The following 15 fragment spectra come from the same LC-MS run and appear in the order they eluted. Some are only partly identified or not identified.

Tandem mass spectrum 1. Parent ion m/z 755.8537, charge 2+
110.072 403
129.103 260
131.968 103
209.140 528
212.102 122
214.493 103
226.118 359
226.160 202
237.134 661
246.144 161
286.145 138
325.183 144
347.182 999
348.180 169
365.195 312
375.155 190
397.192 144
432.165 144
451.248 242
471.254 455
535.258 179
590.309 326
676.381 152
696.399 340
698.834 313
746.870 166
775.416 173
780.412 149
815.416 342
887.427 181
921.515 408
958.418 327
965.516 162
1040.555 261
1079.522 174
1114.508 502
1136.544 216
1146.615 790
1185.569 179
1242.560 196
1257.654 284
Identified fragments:
212.102 b3
375.155 y4
432.165 y5
535.258 b8-H2O
698.834 y18²⁺
780.412 b10
958.418 y12
1079.522 b15
1114.508 y14
1136.544 b16
1185.569 y15
1242.560 y16
Sequence: GGPGGAGVARGGAGGGPSGD
Assignment confidence: 90%
Lower-ranked matches: none in contention
Intensity explained: 23%
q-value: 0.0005
Organism: Homo sapiens
Observed mass: 1509.693 Da
Residues the ladder does not order: G7-V8, A9-R10, G11-G15, P17-D20

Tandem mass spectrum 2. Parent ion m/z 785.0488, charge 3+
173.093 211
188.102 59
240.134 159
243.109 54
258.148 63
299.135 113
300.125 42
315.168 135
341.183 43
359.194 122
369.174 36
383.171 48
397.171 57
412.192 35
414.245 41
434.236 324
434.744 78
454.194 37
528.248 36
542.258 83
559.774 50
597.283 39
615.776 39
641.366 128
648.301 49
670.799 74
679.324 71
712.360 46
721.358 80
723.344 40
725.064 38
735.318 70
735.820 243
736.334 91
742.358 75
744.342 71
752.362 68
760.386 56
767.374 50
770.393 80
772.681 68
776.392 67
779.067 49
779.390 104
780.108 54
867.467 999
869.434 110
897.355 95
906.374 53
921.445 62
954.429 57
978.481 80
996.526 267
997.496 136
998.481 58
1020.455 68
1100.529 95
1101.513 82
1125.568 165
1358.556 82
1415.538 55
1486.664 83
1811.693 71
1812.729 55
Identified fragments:
240.134 b2-H2O
243.109 NQ internal
258.148 b2
315.168 y3
341.183 b3-H2O
359.194 b3
434.236 y8²⁺
542.258 b10-NH3²⁺
641.366 y6
670.799 b12-NH3²⁺
679.324 b12²⁺
735.318 b13-NH3²⁺
867.467 y8
978.481 y9-H2O
996.526 y9
1100.529 b10
1125.568 y10
1486.664 b13
Sequence: EKTPKDESANQEEPEARVPAQ
Assignment confidence: 90%
Lower-ranked matches: none in contention
Intensity explained: 48%
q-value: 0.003
Organism: Homo sapiens
Observed mass: 2352.125 Da
Residues the ladder does not order: E1-K2, P4-N10, P14-E15, A16-V18, P19-Q21

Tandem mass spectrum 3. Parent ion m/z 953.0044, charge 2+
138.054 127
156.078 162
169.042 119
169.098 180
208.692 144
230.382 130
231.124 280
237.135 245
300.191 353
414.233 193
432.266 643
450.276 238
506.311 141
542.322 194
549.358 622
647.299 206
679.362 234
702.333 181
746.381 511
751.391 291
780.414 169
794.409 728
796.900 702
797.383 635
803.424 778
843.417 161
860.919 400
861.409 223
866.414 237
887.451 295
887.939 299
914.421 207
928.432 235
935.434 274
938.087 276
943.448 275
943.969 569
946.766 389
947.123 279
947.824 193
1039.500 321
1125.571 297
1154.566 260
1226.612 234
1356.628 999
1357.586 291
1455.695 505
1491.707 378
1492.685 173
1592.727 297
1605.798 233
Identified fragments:
300.191 y3
414.233 y4
432.266 b4-H2O
450.276 b4
542.322 y5
549.358 b5
746.381 b13²⁺
751.391 b7
794.409 b14-H2O²⁺
796.900 y14²⁺
803.424 b14²⁺
843.417 b15-NH3²⁺
887.451 b16²⁺
1125.571 b10
1226.612 b11
1356.628 y12
1455.695 y13
1605.798 b14
Sequence: ALKHVSDDMKTHKNPAL
Assignment confidence: 99%
Lower-ranked matches: none in contention
Intensity explained: 48%
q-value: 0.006
Organism: Homo sapiens
Observed mass: 1903.994 Da
Residues the ladder does not order: A1-K3, S6-D7, D8-K10, P15-A16

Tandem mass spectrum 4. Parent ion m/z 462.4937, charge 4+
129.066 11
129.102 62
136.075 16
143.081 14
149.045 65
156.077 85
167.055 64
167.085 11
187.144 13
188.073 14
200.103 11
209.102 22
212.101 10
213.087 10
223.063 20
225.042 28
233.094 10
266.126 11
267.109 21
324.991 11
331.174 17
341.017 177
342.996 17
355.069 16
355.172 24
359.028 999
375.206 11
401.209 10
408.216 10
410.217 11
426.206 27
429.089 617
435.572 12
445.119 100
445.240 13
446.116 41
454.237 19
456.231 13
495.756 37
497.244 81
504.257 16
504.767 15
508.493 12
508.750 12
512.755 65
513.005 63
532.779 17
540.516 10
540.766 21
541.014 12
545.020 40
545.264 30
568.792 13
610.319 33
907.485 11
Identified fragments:
156.077 y1
209.102 b2
267.109 y2-NH3
331.174 b7-NH3²⁺
355.172 y3
375.206 b8²⁺
410.217 b9-NH3²⁺
426.206 y4
445.240 b10-H2O²⁺
454.237 b10²⁺
495.756 b11-H2O²⁺
497.244 y5
504.767 b11²⁺
540.766 y11-H2O²⁺
568.792 b12²⁺
610.319 y6
907.485 b10
Sequence: HAAKQAAASATQTIAAAQH
Assignment confidence: 90%
Lower-ranked matches: none in contention
Intensity explained: 15%
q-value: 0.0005
Organism: Homo sapiens
Observed mass: 1845.946 Da
Residues the ladder does not order: H1-A2, A3-A8, S9-A10, A17-Q18

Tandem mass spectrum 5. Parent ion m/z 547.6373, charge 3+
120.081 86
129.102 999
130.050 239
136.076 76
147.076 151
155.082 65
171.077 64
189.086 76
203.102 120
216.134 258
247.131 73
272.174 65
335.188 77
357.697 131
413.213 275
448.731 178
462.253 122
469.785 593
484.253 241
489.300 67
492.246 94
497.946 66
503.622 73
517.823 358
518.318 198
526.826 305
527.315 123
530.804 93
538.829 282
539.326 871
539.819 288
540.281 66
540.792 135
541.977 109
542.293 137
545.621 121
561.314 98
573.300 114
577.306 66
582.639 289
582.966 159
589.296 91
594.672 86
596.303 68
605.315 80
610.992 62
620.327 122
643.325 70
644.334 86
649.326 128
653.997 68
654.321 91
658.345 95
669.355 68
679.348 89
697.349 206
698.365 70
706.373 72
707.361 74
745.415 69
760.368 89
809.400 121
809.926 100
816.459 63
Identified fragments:
216.134 a3
247.131 y2
413.213 b8²⁺
448.731 b9²⁺
462.253 y4
484.253 b10²⁺
540.792 b11²⁺
542.293 b6-H2O
561.314 y5
679.348 b7-H2O
745.415 b15-H2O²⁺
Sequence: SGVKSTHQAAIVSKID
Assignment confidence: 90%
Lower-ranked matches: none in contention
Intensity explained: 17%
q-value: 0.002
Organism: Homo sapiens
Observed mass: 1639.890 Da
Residues the ladder does not order: S1-Q8, S13-K14, I15-D16

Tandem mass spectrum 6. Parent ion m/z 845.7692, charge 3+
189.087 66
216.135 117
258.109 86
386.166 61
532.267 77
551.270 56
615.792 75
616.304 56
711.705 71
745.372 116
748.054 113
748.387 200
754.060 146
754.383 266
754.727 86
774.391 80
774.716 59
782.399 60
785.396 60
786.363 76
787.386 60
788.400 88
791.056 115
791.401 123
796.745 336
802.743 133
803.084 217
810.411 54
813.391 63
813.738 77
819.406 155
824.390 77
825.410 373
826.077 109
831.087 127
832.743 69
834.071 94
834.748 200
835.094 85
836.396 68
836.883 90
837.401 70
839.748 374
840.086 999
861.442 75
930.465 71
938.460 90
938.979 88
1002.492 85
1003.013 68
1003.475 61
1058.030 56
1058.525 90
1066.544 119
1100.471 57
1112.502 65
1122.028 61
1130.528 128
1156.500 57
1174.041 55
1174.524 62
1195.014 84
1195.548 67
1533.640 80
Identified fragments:
258.109 y2-H2O
386.166 y3-H2O
532.267 y4
551.270 b9²⁺
615.792 b10²⁺
782.399 y12²⁺
839.748 prec-H2O³⁺
840.086 prec-NH3³⁺
1002.492 b16²⁺
1058.030 b17-NH3²⁺
1058.525 b17-NH3²⁺+i
1066.544 b17²⁺
Sequence: RRRGETESEEFEKLKQKQQE
Assignment confidence: 90%
Lower-ranked matches: none in contention
Intensity explained: 28%
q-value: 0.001
Organism: Homo sapiens
Observed mass: 2534.286 Da
Residues the ladder does not order: R1-S8, F11-Q16, Q18-E20

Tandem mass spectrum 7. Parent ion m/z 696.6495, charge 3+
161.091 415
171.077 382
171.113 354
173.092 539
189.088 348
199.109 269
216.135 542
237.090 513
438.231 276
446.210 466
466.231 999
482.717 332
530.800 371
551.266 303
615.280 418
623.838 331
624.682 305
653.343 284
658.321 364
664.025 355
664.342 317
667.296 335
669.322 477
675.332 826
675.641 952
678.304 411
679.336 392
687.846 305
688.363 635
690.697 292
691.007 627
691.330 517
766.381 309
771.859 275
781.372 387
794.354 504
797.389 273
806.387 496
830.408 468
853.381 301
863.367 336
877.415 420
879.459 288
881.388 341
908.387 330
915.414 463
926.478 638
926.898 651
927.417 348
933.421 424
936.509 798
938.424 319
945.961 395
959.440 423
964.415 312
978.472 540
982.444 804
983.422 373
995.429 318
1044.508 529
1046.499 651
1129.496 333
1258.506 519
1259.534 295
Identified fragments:
161.091 a2
171.077 b2-H2O
173.092 y2-CH4SO
189.088 b2
237.090 y2
466.231 SKSY internal
482.717 b9-H2O²⁺
615.280 y5
771.859 b14-H2O²⁺
794.354 b7
830.408 y7
853.381 b15-H2O²⁺
863.367 b8-H2O
881.388 b8
959.440 y8
964.415 b9-H2O
1129.496 b10
Sequence: TSYNRGDSTFESKSYKM[+15.9949]A
Assignment confidence: 90%
Lower-ranked matches: none in contention
Intensity explained: 26%
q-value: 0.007
Organism: Homo sapiens
Observed mass: 2086.927 Da
Residues the ladder does not order: T1-S2, Y3-D7, T9-F10, S12-K13, S14-K16, M17-A18

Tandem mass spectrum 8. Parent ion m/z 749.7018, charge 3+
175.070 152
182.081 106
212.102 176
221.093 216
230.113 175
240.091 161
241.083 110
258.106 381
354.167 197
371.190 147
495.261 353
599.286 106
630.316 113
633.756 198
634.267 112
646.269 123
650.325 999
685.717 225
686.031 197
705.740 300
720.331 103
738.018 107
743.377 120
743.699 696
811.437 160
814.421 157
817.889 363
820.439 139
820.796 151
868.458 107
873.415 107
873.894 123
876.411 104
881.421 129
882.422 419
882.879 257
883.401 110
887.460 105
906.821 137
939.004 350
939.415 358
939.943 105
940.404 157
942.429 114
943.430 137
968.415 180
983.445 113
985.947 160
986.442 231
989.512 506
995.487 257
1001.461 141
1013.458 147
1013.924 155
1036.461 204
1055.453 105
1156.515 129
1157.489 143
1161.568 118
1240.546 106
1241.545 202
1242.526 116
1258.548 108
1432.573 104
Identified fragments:
212.102 PN internal
230.113 a2
241.083 b2-NH3
258.106 b2
354.167 b3-NH3
371.190 b3
495.261 y9²⁺
650.325 y6
743.699 prec-H2O³⁺
817.889 y15²⁺
873.415 y16-H2O²⁺
873.894 y16-NH3²⁺
882.422 y16²⁺
989.512 y9
995.487 y18²⁺
1161.568 y11
1240.546 b11-H2O
1241.545 b11-NH3
Sequence: QEILESEEKGDPNKPSGFRS
Assignment confidence: 90%
Lower-ranked matches: none in contention
Intensity explained: 43%
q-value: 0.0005
Organism: Homo sapiens
Observed mass: 2246.084 Da
Residues the ladder does not order: Q1-E2, S6-K9, G10-D11, P12-K14, P15-S20

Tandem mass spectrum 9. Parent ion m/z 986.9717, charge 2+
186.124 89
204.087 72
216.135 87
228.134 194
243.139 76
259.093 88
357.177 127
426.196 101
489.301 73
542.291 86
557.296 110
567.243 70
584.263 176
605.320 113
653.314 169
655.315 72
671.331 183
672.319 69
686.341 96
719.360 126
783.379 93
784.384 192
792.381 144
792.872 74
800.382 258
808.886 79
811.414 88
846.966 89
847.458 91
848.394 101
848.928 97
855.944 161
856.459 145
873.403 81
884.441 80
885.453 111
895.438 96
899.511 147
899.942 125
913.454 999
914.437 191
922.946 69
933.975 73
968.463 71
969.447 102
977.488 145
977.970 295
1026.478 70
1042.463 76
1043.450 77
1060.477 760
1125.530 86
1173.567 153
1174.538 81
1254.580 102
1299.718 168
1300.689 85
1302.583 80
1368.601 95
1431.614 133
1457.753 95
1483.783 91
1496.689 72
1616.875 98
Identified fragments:
186.124 GK internal
216.135 KS internal
228.134 b3
259.093 y2-H2O
357.177 b4
542.291 b6
584.263 PDENK internal
605.320 y5
653.314 b7-H2O
671.331 b7
719.360 y6
783.379 b15-H2O²⁺
792.381 b15²⁺
800.382 b8
808.886 y14²⁺
848.394 y7
848.928 b16²⁺
873.403 y15²⁺
895.438 b9-H2O
913.454 b9
914.437 y16-NH3²⁺
922.946 y16²⁺
977.970 prec-H2O²⁺
1042.463 y9-H2O
1043.450 y9-NH3
1060.477 y9
1125.530 b11
1173.567 y10
1254.580 b12
1302.583 y11
1368.601 b13
Sequence: GAVEGKEELPDENKSLEE
Assignment confidence: 99%
Lower-ranked matches: none in contention
Intensity explained: 62%
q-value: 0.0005
Organism: Homo sapiens
Observed mass: 1971.929 Da
Residues the ladder does not order: G1-A2, G5-K6, P10-D11, K14-S15

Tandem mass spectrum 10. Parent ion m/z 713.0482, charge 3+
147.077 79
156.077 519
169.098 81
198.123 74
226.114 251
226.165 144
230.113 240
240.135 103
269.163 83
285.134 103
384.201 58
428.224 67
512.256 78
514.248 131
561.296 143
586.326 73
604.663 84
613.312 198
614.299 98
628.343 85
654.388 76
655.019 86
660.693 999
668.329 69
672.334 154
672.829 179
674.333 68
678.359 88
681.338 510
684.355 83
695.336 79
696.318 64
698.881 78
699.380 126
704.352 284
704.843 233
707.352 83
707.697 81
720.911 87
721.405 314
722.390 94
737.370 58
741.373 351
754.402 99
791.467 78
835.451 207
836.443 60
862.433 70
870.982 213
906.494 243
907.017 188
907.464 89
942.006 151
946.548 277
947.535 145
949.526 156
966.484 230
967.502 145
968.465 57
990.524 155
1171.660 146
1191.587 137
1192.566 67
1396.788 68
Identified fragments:
156.077 y1
230.113 b2
240.135 y4-NH3²⁺
269.163 y2
384.201 FHV internal
514.248 b4
586.326 y10²⁺
613.312 b5
698.881 y12²⁺
699.380 y12²⁺+i
721.405 y6
741.373 b6
754.402 y13-NH3²⁺
862.433 b15-NH3²⁺
946.548 y8
966.484 b8
1171.660 y10
1191.587 b10
1396.788 y12
Sequence: TQFHVQPQPQPKPQVQLH
Assignment confidence: 99%
Lower-ranked matches: none in contention
Intensity explained: 33%
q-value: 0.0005
Organism: Homo sapiens
Observed mass: 2136.123 Da
Residues the ladder does not order: T1-Q2, F3-H4, P7-Q8, P9-Q10, P11-K12, P13-Q16

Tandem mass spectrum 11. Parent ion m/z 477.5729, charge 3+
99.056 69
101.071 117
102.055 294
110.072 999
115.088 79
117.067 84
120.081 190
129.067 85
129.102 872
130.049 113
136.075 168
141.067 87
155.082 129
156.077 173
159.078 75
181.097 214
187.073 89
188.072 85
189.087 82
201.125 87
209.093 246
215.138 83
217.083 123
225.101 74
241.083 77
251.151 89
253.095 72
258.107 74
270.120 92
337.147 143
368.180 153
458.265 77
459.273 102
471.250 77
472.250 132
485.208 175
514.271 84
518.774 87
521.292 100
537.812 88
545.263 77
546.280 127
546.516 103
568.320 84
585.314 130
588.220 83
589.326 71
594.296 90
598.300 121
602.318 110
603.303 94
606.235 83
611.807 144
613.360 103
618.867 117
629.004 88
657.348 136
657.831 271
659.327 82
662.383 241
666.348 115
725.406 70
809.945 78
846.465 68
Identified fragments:
101.071 imm(Q)
102.055 a1
110.072 imm(H)
209.093 b2-H2O
253.095 y2-NH3
270.120 y2
337.147 b3-H2O
368.180 y7²⁺
485.208 y5
594.296 y11-NH3²⁺
598.300 y6
Sequence: EPQEVLHIGSAHN
Assignment confidence: 90%
Lower-ranked matches: none in contention
Intensity explained: 28%
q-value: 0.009
Organism: Homo sapiens
Observed mass: 1429.697 Da
Residues the ladder does not order: E1-L6, G9-A11, H12-N13

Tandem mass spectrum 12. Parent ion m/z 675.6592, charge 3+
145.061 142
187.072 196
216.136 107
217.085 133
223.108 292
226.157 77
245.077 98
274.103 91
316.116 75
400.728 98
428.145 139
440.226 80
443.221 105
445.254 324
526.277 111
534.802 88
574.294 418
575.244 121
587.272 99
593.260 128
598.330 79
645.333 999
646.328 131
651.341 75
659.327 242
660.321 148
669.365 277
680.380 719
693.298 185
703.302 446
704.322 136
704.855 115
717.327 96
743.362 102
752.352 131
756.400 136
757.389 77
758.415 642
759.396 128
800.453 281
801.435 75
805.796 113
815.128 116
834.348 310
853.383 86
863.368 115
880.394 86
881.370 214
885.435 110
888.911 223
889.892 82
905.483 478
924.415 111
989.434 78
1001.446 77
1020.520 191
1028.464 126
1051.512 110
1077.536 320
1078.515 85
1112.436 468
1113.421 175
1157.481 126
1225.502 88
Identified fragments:
400.728 y7²⁺
703.302 b7
717.327 b13-NH3²⁺
800.453 y7
834.348 b8
1112.436 b10
1225.502 b11
Sequence: STRGDADMYDLPKKEDAL
Assignment confidence: 60%
Lower-ranked matches: none in contention
Observed mass: 2023.956 Da
Further peaks fit a co-eluting peptide: SGEGDFLAEGGGVR, 2+, precursor 675.82. Ions: b2 145.061, b3 274.103, y5 445.254, y6 574.294, y7 645.333, y8 758.415, y9 905.483, y11 1077.536

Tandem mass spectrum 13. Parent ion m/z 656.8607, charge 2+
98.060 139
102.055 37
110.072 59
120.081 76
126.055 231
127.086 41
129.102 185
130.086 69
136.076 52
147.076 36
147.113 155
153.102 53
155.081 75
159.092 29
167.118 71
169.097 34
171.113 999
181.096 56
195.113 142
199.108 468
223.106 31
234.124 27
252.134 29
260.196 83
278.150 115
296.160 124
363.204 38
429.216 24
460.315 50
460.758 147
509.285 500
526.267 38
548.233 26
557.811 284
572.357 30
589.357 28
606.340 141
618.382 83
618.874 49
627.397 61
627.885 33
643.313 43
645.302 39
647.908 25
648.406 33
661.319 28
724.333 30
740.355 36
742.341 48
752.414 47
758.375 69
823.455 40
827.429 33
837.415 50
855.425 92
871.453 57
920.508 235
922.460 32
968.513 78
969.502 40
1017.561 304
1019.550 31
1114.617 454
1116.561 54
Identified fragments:
102.055 imm(E)
129.102 y1-H2O
130.086 y1-NH3
136.076 imm(Y)
147.113 y1
167.118 PP-CO internal
169.097 PA internal
171.113 a2
181.096 b2-H2O
195.113 PP internal
199.108 b2
260.196 y2
278.150 b3-H2O
296.160 b3
363.204 PPPA internal
429.216 PPAY internal
460.315 y4
460.758 y8²⁺
509.285 y9²⁺
526.267 PPPAY internal
548.233 PAYES internal
557.811 y10²⁺
589.357 y5
606.340 y11²⁺
661.319 PAYESI internal
752.414 y6
823.455 y7
920.508 y8
1017.561 y9
1114.617 y10
Sequence: TPPPPAYESIIK
Assignment confidence: 99%
Lower-ranked matches: none in contention
Intensity explained: 73%
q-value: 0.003
Organism: Homo sapiens
Observed mass: 1311.707 Da
Residues the ladder does not order: S9-I10

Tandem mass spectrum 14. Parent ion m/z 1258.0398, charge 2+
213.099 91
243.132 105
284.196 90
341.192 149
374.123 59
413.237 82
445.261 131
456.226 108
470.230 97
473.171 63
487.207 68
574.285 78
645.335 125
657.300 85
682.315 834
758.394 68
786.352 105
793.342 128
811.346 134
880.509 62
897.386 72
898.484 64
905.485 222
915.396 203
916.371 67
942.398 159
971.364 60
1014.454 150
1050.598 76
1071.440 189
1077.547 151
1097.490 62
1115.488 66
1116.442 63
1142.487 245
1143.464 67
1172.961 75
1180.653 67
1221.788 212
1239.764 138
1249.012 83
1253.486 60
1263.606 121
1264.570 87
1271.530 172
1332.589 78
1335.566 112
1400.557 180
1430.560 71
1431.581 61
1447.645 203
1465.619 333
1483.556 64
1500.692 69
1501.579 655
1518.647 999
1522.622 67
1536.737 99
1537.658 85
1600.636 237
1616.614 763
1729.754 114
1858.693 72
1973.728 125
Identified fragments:
213.099 y2
284.196 b3
341.192 y3
413.237 b4
456.226 y4
487.207 LEED internal
657.300 b6
682.315 y6
786.352 b7
793.342 y7-H2O
811.346 y7
897.386 b8-H2O
915.396 b8
942.398 y8
1014.454 b9
1071.440 y9
1097.490 b10-H2O
1116.442 y19²⁺
1142.487 y10
1143.464 b20-NH3²⁺
1172.961 y20²⁺
1249.012 prec-H2O²⁺
1253.486 y11-H2O
1271.530 y11
1400.557 y12
1729.754 y15
Sequence: AVLEEDEEVTEEAEMEPEDKGH
Assignment confidence: 99%
Lower-ranked matches: none in contention
Intensity explained: 38%
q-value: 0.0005
Organism: Homo sapiens
Observed mass: 2514.065 Da
Residues the ladder does not order: A1-V2, E5-D6, P17-E18, G21-H22

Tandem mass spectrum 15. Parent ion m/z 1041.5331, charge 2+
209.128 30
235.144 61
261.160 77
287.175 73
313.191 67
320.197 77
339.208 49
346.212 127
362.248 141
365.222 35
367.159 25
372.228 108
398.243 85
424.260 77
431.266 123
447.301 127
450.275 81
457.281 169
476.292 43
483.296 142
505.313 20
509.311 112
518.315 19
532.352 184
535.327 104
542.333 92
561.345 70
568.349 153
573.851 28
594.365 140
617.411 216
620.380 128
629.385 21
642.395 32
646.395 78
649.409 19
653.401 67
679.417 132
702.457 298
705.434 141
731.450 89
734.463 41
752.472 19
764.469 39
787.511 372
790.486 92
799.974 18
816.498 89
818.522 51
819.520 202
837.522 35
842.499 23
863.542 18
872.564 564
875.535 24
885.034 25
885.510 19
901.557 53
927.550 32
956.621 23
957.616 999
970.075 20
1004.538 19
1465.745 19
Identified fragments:
365.222 b4
1004.538 b10
1465.745 b15
Sequence: LPPGVDPTQVSSSLSPEGTLT
Assignment confidence: 60%
Lower-ranked matches: none in contention
Observed mass: 2081.052 Da

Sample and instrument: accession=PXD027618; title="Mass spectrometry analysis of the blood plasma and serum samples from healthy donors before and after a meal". The sample under study is from Homo sapiens. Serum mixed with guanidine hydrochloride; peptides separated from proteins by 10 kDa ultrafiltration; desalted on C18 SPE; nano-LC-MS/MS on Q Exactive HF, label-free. Conditions of this sample: material: blood serum; clinical group: healthy; extract: endogenous peptides (below 10 kDa ultrafiltrate, C18 desalted). The analysis was done without digesting the sample with a protease. Instrument: Q Exactive HF.